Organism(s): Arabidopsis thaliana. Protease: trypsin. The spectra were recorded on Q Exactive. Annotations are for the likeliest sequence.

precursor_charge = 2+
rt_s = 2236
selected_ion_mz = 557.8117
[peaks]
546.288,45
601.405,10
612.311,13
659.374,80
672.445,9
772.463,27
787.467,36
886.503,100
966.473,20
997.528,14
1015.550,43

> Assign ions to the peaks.
y7 886.503
y5 659.374
y4 546.288
y8 1015.550
y6 772.463
y8-H2O 997.528

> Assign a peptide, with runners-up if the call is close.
{"VENLLEELR": 0.99}

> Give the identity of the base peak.
You are looking at y7 at m/z 886.503, which corresponds to the last 7 residues (NLLEELR), charge 1+.

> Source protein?
Alanine--tRNA ligase, chloroplastic/mitochondrial (EMB86, Q9FFC7), residues 824 to 832 (other genes whose proteins hold it: 2).